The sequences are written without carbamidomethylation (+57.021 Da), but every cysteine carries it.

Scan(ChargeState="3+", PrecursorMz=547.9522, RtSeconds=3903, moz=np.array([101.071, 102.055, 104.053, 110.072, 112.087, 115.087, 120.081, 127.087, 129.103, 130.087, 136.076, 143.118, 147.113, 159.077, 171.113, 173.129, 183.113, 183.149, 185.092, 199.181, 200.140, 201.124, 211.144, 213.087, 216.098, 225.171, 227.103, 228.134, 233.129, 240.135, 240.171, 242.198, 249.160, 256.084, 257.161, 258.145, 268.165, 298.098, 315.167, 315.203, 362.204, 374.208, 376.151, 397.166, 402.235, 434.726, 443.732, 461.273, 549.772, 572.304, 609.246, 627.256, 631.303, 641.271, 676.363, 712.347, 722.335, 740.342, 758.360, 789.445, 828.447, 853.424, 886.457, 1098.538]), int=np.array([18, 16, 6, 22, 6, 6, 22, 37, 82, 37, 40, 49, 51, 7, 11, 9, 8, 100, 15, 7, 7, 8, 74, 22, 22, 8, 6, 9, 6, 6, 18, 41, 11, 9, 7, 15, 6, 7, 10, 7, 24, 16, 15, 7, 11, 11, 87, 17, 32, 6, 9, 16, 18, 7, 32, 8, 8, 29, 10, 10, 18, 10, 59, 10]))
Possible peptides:
1. GLPLYPDPCRAPGTK - confident
Modifications: only the fixed ones
Explained intensity: 43%
Backbone bonds with an ion: 7 of 14
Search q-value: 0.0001
Measured neutral mass: 1640.835 Da
Residues the ladder does not order: G1-L2, P6-D7, P8-A11, P12-T14
Fragment ions:
mz,ion
112.087,imm R-NH3
129.103,y1-H2O
130.087,y1-NH3
136.076,imm Y
143.118,a2
147.113,y1
171.113,b2
228.134,y5-H2O(2+)
240.171,a3
268.165,b3
374.208,internal-PLY
376.151,internal-YPD
402.235,y4
434.726,y8-H2O(2+)
443.732,y8(2+)
549.772,y10(2+)
631.303,y11(2+)
886.457,y8
1098.538,y10

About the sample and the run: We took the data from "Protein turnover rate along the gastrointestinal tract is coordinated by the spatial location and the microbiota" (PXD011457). The origin of the sample is Mus musculus. Conditions of this sample: fraction: SAX fraction pH 11. The peptides come from proteins digested with trypsin. Which fragmentation method? HCD.